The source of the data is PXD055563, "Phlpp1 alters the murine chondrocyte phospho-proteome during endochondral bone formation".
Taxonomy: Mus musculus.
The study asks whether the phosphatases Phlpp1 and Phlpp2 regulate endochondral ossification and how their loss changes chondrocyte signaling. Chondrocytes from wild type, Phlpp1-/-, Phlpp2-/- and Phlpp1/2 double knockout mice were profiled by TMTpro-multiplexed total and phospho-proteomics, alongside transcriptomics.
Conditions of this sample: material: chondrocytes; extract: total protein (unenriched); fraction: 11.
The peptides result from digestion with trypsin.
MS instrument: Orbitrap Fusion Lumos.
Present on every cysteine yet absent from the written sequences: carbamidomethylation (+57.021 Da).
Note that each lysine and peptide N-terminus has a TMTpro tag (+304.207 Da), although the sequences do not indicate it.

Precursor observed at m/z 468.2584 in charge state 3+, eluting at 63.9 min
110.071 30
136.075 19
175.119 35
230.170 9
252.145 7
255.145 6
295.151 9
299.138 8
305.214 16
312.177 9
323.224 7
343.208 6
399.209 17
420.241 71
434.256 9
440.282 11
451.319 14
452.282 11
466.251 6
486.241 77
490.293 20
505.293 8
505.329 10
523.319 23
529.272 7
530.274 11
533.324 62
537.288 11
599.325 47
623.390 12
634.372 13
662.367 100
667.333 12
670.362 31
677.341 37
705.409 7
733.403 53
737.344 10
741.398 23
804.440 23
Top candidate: DLEAALSSHR [firm, 99%]
Modified residues: only the fixed ones
Monoisotopic mass: 1401.7537 Da
Explained intensity: 71%
Backbone bonds with an ion: 9 of 9
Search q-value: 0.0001
Neutral mass: 1401.753 Da
Stretches of unproven order: none
Assigned peaks:
| m/z | ion |
|---|---|
| 662.37 | b3 |
| 486.24 | y4 |
| 420.24 | b1 |
| 533.32 | b2 |
| 733.40 | b4 |
| 599.33 | y5 |
| 175.12 | y1 |
| 670.36 | y6 |
| 110.07 | H immonium |
| 741.40 | y7 |
| 804.44 | b5 |
| 399.21 | y3 |
| 305.21 | whole tag |
| 634.37 | a3 |
| 505.33 | a2 |
| 312.18 | y2 |
| 295.15 | y2-NH3 |
| 705.41 | a4 |